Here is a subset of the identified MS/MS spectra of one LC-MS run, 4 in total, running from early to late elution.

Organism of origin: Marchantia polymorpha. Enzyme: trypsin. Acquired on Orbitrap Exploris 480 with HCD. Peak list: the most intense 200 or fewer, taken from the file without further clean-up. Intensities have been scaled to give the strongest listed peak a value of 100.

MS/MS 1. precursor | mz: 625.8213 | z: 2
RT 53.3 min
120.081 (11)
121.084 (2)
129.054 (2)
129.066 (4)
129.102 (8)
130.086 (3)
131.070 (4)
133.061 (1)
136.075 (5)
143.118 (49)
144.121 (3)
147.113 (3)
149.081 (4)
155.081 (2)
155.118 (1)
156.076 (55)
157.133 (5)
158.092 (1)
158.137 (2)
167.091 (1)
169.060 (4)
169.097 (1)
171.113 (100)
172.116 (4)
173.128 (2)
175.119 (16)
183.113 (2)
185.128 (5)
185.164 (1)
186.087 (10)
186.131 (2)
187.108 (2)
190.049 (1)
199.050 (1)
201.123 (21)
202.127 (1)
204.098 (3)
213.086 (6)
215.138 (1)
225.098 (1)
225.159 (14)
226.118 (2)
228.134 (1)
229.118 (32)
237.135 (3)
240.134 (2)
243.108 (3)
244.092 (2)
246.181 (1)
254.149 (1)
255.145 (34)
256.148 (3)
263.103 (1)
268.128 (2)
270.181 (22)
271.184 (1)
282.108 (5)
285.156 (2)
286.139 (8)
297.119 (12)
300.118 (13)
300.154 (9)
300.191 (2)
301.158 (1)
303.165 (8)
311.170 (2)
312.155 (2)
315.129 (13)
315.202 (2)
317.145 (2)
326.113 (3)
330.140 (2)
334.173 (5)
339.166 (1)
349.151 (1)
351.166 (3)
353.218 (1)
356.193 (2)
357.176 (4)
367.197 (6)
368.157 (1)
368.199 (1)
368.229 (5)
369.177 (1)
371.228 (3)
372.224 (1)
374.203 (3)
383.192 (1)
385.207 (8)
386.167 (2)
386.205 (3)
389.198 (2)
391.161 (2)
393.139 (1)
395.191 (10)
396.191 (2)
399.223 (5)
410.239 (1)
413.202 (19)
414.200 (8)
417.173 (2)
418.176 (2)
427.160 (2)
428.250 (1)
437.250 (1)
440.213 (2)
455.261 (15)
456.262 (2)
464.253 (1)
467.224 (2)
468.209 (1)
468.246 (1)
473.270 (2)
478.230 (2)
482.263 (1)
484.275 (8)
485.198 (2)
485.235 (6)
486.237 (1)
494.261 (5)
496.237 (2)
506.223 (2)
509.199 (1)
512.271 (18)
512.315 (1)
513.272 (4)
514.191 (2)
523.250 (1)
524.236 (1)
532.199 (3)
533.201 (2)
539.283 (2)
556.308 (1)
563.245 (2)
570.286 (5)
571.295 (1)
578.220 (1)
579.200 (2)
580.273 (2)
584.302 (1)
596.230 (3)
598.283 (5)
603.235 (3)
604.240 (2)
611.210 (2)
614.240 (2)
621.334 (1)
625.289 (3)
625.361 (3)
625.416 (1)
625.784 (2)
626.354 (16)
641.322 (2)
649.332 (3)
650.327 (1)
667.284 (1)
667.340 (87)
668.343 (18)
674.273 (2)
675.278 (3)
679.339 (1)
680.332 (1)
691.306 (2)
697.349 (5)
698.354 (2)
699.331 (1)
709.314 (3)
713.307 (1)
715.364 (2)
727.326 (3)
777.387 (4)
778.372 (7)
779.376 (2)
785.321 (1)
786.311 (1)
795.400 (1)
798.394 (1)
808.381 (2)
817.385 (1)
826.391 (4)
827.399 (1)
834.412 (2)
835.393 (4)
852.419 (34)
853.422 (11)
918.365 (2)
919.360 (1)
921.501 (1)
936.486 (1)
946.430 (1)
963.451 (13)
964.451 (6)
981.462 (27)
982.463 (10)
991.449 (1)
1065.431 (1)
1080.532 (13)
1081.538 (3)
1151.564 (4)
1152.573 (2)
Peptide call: VAVEGQPDSIVH (firm, 99%)
PTMs: none
Chemical formula: C54H87N15O19
Matched intensity: 68%
Marked peaks:
143.118,a2
144.121,a2 isotope
156.076,y1
158.092,internal GQ-CO
171.113,b2
172.116,b2 isotope
173.128,internal SI-CO
183.113,internal SI-H2O
186.087,internal GQ
201.123,internal SI
202.127,internal SI isotope
213.086,internal PD
226.118,internal QP
229.118,internal VE
237.135,y2-H2O
255.145,y2
256.148,y2 isotope
268.128,internal VEG-H2O
270.181,b3
271.184,b3 isotope
282.108,internal PDS-H2O
286.139,internal VEG
297.119,internal EGQ-H2O
300.118,internal PDS
300.154,internal AVE
300.191,internal SIV
301.158,internal AVE isotope
315.129,internal EGQ
334.173,y6^2+
357.176,internal AVEG
368.229,y3
371.228,a4
389.198,y7-H2O^2+
399.223,b4
413.202,internal PDSI
414.200,internal VEGQ
437.250,y4-H2O
455.261,y4
456.262,y4 isotope
512.271,internal PDSIV
513.272,internal PDSIV isotope
556.308,a6
570.286,y5
571.295,y5 isotope
584.302,b6
649.332,y6-H2O
667.340,y6
668.343,y6 isotope
777.387,y7-H2O
778.372,b8-H2O
779.376,b8-H2O isotope
795.400,y7
834.412,y8-H2O
835.393,y8-NH3
852.419,y8
853.422,y8 isotope
963.451,y9-H2O
964.451,y9-H2O isotope
981.462,y9
982.463,y9 isotope
1080.532,y10
1081.538,y10 isotope
1151.564,y11
1152.573,y11 isotope

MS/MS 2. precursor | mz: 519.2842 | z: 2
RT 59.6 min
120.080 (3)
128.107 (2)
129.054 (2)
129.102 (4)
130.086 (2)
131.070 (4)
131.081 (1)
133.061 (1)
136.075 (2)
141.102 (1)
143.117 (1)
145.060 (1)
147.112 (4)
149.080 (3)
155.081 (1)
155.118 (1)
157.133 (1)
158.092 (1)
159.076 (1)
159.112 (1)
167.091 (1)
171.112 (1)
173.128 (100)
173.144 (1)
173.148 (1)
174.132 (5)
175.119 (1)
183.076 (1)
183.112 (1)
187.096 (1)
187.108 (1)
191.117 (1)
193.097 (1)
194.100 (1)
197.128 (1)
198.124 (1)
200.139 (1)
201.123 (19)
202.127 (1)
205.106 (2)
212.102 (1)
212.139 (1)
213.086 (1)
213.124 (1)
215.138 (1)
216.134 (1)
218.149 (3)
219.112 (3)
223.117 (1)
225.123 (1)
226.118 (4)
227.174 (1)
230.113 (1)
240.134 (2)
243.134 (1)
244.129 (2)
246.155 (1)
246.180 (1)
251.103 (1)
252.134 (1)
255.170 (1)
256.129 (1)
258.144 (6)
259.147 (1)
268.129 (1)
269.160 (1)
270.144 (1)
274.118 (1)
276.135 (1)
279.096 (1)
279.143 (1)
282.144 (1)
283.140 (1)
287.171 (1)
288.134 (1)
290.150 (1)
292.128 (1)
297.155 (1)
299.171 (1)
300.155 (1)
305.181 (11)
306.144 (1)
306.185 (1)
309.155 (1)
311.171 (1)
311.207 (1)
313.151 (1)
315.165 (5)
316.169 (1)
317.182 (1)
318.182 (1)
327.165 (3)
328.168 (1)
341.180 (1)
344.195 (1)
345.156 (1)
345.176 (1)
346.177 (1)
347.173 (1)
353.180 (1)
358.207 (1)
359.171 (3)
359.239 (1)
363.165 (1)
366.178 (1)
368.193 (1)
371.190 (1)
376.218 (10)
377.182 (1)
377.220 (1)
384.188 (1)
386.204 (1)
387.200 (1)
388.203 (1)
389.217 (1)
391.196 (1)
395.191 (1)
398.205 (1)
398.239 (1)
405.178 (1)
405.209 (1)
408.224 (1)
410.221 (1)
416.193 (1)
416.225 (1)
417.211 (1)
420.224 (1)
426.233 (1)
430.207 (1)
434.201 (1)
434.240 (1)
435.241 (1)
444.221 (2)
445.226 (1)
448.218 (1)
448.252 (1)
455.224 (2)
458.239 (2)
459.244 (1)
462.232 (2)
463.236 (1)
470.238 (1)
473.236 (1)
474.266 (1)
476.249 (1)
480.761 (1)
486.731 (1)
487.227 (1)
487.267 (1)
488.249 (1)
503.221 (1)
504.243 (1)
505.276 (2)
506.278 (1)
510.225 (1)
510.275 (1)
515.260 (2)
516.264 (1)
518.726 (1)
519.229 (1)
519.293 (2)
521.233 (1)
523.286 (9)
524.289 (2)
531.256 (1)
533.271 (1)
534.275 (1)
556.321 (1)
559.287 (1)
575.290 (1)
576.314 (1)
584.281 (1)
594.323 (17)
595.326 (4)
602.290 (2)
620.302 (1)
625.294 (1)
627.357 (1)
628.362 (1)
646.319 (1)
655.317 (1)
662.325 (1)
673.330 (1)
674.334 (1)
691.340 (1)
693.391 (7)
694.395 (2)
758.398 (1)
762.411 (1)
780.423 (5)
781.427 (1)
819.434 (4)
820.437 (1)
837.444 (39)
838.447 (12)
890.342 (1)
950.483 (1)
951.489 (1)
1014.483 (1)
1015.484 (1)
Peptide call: SLGSVAFASAK (firm, 99%)
PTMs: none
Chemical formula: C46H76N12O15
Matched intensity: 78%
Protein match: Uncharacterized protein (AXG93_163s1270, A0A176VCA7)
Marked peaks:
120.080,F immonium
129.102,y1-H2O
130.086,y1-NH3
131.081,internal AS-CO
143.117,internal LG-CO
145.060,internal GS
147.112,y1
159.076,internal AS
159.112,internal SV-CO
171.112,internal LG
173.128,a2
174.132,a2 isotope
183.112,b2-H2O
187.108,internal SV
191.117,internal AF-CO
200.139,y2-H2O
201.123,b2
202.127,b2 isotope
212.102,internal ASA-H2O
218.149,y2
219.112,internal AF
226.118,internal GSV-H2O
230.113,internal ASA
240.134,b3-H2O
244.129,internal GSV
258.144,b3
259.147,b3 isotope
287.171,y3-H2O
288.134,internal FAS-H2O
290.150,internal AFA
305.181,y3
306.144,internal FAS
306.185,y3 isotope
315.165,internal GSVA
316.169,internal GSVA isotope
317.182,a4
318.182,internal VAF
327.165,b4-H2O
328.168,b4-H2O isotope
345.176,b4
346.177,b4 isotope
358.207,y4-H2O
376.218,y4
377.182,internal AFAS
377.220,y4 isotope
389.217,internal VAFA
405.209,internal SVAF
410.221,y9-H2O^2+
426.233,b5-H2O
505.276,y5-H2O
506.278,y5-H2O isotope
510.275,parent-H2O^2+
523.286,y5
524.289,y5 isotope
576.314,y6-H2O
594.323,y6
595.326,y6 isotope
693.391,y7
694.395,y7 isotope
762.411,y8-H2O
780.423,y8
781.427,y8 isotope
819.434,y9-H2O
820.437,y9-H2O isotope
837.444,y9
838.447,y9 isotope

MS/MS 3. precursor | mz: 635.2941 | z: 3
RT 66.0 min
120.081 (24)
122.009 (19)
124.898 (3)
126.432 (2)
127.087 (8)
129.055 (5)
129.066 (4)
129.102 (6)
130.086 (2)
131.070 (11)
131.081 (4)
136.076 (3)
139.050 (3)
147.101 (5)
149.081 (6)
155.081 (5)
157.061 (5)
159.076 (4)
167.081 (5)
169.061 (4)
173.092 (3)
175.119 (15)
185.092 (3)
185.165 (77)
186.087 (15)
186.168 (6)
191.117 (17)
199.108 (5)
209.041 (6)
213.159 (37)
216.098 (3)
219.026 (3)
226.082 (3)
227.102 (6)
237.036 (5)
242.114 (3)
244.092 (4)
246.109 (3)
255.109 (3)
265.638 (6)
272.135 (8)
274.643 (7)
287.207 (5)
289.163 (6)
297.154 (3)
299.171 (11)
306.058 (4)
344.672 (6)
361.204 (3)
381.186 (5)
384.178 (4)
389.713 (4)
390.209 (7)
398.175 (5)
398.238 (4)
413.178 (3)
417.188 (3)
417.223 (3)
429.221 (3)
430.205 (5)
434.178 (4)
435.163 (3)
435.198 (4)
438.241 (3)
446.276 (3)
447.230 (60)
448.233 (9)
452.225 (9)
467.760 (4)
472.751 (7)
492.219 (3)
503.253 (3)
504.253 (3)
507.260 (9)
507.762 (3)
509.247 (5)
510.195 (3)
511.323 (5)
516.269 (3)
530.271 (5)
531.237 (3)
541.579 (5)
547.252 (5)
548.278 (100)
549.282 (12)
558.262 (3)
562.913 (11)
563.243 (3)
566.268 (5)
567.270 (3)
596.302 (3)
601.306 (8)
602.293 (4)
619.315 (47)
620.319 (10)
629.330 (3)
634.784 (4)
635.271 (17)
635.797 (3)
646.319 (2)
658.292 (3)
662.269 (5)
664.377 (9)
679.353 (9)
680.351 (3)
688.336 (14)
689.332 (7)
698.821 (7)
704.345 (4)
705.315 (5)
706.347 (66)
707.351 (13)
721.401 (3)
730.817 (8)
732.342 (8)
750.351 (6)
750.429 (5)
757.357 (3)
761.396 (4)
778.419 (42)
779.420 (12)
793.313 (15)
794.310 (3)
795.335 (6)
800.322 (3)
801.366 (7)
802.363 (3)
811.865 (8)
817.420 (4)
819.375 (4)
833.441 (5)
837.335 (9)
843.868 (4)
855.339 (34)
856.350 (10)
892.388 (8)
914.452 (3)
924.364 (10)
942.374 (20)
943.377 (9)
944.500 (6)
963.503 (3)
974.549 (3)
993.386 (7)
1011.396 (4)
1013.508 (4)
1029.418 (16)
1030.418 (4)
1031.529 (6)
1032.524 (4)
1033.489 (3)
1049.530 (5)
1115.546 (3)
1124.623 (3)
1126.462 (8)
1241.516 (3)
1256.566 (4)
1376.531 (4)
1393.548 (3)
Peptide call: VLGQLH(ox)GGPSSC(mmts)SATGTNR (good, 90%)
PTMs: oxidation on H6 and methylthio (MMTS) blocking on C12
Chemical formula: C75H126N26O28S2
Matched intensity: 64%
Protein match: Protease 1 (P15636)
Marked peaks:
127.087,internal GP-CO
131.081,internal SA-CO
155.081,internal GP
159.076,internal SA
167.081,internal PS-H2O
173.092,internal AT
175.119,y1
185.092,internal PS
185.165,a2
186.087,internal GQ
186.168,a2 isotope
209.041,internal SC(mmts)-CO
213.159,b2
216.098,internal TN
219.026,internal SC(mmts)-H2O
237.036,internal SC(mmts)
242.114,internal GPS
265.638,y5-H2O^2+
272.135,y2-NH3
274.643,y5^2+
289.163,y2
299.171,internal LGQ
344.672,y7-H2O^2+
361.204,b7^2+
381.186,internal LH(ox)GG
389.713,b8^2+
390.209,y3
398.238,b4
429.221,y4-H2O
430.205,y4-NH3
438.241,b9^2+
447.230,y4
448.233,y4 isotope
452.225,internal GQLH(ox)
472.751,b10-H2O^2+
511.323,b5
516.269,b11-H2O^2+
530.271,y5-H2O
548.278,y5
549.282,y5 isotope
601.306,y6-H2O
602.293,y6-NH3
619.315,y6
620.319,y6 isotope
664.377,b6
688.336,y7-H2O
706.347,y7
707.351,y7 isotope
721.401,b7
750.429,a8
761.396,b8-NH3
778.419,b8
779.420,b8 isotope
837.335,y8-H2O
855.339,y8
856.350,y8 isotope
924.364,y9-H2O
942.374,y9
943.377,y9 isotope
944.500,b10-H2O
1011.396,y10-H2O
1031.529,b11-H2O
1032.524,b11-H2O isotope
1049.530,b11
1126.462,y11
1376.531,y14-NH3
1393.548,y14

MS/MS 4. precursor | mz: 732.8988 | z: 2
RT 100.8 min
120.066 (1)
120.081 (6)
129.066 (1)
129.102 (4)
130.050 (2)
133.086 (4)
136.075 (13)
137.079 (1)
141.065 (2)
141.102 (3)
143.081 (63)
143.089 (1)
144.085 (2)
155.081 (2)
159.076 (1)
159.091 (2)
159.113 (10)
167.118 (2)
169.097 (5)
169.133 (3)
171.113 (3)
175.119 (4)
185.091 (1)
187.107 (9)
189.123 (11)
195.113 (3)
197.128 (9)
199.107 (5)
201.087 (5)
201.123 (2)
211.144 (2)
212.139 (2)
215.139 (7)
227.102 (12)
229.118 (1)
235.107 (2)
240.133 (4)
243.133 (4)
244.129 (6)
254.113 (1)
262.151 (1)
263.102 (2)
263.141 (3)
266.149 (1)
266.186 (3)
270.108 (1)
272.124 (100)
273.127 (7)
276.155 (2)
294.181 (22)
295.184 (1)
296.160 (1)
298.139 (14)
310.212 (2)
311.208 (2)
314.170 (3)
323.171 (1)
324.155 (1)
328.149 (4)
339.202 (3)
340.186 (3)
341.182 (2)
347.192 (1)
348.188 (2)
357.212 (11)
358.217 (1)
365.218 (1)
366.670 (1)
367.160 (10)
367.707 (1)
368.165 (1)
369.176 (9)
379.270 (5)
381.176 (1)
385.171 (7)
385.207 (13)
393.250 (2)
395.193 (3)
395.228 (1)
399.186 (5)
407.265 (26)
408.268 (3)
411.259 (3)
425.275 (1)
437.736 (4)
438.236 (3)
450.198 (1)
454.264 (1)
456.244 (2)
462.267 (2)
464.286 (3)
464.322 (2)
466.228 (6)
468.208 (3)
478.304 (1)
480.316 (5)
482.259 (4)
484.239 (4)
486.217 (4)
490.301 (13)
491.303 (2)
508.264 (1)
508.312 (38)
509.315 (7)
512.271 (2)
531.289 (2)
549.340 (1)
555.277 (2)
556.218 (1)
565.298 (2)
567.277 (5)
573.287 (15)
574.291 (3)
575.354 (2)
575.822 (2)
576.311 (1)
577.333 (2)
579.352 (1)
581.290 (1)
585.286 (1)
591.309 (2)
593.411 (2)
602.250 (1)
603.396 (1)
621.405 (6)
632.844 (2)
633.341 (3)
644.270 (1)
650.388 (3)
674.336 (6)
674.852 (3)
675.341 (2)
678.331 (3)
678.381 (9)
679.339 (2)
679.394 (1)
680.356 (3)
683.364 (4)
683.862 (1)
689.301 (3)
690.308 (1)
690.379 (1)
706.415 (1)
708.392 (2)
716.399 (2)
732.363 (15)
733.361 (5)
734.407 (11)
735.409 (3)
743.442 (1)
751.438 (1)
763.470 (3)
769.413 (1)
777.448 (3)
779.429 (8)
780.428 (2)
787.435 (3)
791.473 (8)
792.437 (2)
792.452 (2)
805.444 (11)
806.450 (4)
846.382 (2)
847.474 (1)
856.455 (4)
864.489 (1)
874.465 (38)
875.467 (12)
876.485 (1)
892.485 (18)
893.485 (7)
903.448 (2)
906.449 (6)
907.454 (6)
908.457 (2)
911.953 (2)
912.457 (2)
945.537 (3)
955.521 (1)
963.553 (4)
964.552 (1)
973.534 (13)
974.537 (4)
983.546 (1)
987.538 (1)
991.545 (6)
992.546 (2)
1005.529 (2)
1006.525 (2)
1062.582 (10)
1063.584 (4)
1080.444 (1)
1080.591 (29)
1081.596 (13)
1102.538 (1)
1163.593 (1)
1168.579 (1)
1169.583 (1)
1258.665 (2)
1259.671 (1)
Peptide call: AAEIPPVLTPEASVA (firm, 99%)
PTMs: none
Chemical formula: C66H109N15O22
Matched intensity: 47%
Protein match: Biotin carboxyl carrier protein of acetyl-CoA carboxylase (AXG93_3932s1090, A0A176VKB0)
Marked peaks:
143.081,b2
144.085,b2 isotope
171.113,y2-H2O
189.123,y2
244.129,a3
254.113,b3-H2O
272.124,b3
273.127,b3 isotope
276.155,y3
294.181,internal PPV
295.184,internal PPV isotope
296.160,internal AEI-H2O
298.139,internal PEA
310.212,internal PVL
314.170,internal AEI
328.149,internal TPE
340.186,internal EIP
347.192,y4
357.212,a4
358.217,a4 isotope
385.171,internal PEAS
385.207,b4
399.186,internal TPEA
407.265,internal IPPV
408.268,internal IPPV isotope
411.259,internal PVLT
454.264,a5
482.259,b5
484.239,internal PEASV
508.312,internal PPVLT
509.315,internal PPVLT isotope
555.277,y6-H2O
573.287,y6
574.291,y6 isotope
650.388,a7
674.336,y7
675.341,y7 isotope
678.381,b7
763.470,a8
769.413,y8-H2O
791.473,b8
983.546,y10
1062.582,y11-H2O
1063.584,y11-H2O isotope
1080.591,y11
1081.596,y11 isotope
1258.665,b13-H2O
1259.671,b13-H2O isotope